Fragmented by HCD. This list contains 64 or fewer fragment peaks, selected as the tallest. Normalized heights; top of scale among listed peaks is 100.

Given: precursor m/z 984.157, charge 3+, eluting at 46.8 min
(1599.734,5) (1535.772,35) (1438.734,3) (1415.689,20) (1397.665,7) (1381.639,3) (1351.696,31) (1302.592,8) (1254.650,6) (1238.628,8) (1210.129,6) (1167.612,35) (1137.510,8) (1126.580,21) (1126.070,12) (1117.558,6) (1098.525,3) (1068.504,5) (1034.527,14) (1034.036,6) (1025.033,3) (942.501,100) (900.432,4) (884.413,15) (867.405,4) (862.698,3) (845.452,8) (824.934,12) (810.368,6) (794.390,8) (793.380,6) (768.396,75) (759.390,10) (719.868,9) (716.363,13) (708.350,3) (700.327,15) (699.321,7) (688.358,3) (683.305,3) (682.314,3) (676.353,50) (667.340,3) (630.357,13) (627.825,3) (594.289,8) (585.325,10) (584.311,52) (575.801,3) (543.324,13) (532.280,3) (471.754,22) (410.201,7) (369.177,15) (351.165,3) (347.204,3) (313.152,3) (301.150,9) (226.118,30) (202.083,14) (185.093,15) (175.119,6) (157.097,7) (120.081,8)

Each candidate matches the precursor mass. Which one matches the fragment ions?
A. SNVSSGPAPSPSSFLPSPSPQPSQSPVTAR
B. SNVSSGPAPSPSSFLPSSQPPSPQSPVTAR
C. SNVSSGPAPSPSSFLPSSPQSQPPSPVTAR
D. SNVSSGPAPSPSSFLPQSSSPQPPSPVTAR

A, peptide SNVSSGPAPSPSSFLPSPSPQPSQSPVTAR. b and y ions matched in the spectrum: 29 for A, 25 for B, 25 for C and 20 for D.

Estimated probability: 99%
Assignments:
m/z 120.081: imm(F)
m/z 157.097: internal PS-CO
m/z 175.119: y1+
m/z 185.093: internal PS
m/z 202.083: b2+
m/z 226.118: internal PQ
m/z 301.150: b3+
m/z 313.152: internal SPQ
m/z 347.204: y3+
m/z 369.177: internal PSPS
m/z 410.201: internal PSPQ
m/z 471.754: y9++
m/z 532.280: internal PSSFL
m/z 543.324: y5+
m/z 575.801: y11-NH3++
m/z 584.311: y11++
m/z 594.289: internal PSPSPQ
m/z 627.825: y12++
m/z 630.357: y6+
m/z 667.340: y13-H2O++
m/z 676.353: y13++
m/z 682.314: b8-H2O+
m/z 683.305: b8-NH3+
m/z 700.327: b8+
m/z 719.868: y14++
m/z 759.390: y15-H2O++
m/z 768.396: y15++
m/z 824.934: y16++
m/z 845.452: y8+
m/z 884.413: b10+
m/z 942.501: y9+
m/z 1025.033: y20-H2O++
m/z 1034.036: y20++
m/z 1068.504: b12+
m/z 1117.558: y22-NH3++
m/z 1126.070: y22++
m/z 1126.580: y22++ iso1
m/z 1137.510: b13-H2O+
m/z 1167.612: y11+
m/z 1210.129: y24++
m/z 1238.628: y25++
m/z 1254.650: y12+
m/z 1302.592: b14+
m/z 1351.696: y13+
m/z 1397.665: b15-H2O+
m/z 1415.689: b15+
m/z 1438.734: y14+
m/z 1535.772: y15+